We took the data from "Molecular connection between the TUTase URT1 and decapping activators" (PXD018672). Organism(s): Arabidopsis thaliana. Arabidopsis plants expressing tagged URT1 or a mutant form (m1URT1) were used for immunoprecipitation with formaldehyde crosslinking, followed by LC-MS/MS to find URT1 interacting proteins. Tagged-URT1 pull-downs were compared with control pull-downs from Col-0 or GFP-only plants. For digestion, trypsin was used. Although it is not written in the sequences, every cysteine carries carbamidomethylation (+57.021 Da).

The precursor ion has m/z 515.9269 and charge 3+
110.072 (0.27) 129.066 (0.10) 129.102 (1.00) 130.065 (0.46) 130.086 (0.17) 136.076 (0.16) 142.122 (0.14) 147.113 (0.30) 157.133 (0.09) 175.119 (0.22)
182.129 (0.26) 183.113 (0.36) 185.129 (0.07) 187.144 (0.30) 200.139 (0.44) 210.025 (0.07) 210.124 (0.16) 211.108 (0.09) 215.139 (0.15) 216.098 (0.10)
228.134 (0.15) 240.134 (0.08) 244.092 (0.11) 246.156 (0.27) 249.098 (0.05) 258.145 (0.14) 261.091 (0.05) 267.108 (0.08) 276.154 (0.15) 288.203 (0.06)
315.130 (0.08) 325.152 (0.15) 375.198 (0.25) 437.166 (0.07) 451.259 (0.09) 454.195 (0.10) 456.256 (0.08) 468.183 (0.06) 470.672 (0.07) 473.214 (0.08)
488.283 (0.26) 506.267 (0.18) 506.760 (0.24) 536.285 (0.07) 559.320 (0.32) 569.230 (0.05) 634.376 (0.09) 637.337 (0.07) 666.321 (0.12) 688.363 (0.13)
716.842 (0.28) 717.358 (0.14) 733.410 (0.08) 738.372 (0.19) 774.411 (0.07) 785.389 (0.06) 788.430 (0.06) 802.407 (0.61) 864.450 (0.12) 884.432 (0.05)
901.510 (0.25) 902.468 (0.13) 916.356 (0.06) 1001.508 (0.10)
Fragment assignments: 129.102 is y1-H2O, 187.144 is a2, 147.113 is y1, 716.842 is y12++, 110.072 is immonium H, 130.086 is y1-NH3, 215.139 is b2, 276.154 is y2, 258.145 is y2-H2O, 666.321 is y11++, 864.450 is y7, 1001.508 is y8, 733.410 is y6, 468.183 is int. NSEH
Suggested sequence: ITNSEHMTDLKEK
Estimated probability: 90%
Modified residues: none
Monoisotopic mass: 1544.7505 Da
Precursor mass error: +5.4 ppm
Matched intensity: 30%
Cleavages seen: 7 of 12
Measured neutral mass: 1544.759 Da